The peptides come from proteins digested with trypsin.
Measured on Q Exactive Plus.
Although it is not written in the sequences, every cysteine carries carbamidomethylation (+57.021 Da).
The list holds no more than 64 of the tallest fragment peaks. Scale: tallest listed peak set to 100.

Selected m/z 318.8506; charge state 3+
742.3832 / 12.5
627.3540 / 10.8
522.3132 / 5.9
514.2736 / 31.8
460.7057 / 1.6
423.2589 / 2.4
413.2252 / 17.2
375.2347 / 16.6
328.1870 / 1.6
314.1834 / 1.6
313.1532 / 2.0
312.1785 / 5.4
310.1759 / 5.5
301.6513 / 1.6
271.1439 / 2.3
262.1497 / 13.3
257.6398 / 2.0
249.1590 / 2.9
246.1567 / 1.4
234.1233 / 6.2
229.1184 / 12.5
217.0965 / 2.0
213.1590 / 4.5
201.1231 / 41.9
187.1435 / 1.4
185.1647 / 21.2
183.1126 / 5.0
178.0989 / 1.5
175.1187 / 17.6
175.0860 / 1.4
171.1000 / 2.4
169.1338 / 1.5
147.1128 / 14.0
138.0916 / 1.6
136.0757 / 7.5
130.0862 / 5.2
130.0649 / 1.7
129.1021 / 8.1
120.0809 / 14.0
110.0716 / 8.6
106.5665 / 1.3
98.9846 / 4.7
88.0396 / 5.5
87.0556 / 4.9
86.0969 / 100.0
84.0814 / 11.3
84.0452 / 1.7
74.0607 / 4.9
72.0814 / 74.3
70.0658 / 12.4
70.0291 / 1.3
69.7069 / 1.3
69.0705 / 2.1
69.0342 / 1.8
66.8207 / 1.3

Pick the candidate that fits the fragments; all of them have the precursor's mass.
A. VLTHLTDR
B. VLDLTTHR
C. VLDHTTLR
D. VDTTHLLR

The answer is B. b and y ion matches: 3 for A, 10 for B, 6 for C and 1 for D.

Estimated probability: 99%
Peak identities: 86.0969 [immonium L/I], 72.0814 [immonium V], 201.1231 [internal LD-CO], 514.2736 [y4], 185.1647 [a2], 175.1187 [y1], 413.2252 [y3], 742.3832 [y6], 229.1184 [internal LD], 627.3540 [y5], 110.0716 [immonium H], 310.1759 [b3-H2O], 88.0396 [immonium D], 312.1785 [y2], 74.0607 [immonium T], 213.1590 [b2], 423.2589 [b4-H2O], 257.6398 [y4++], 328.1870 [b3], 314.1834 [y5++]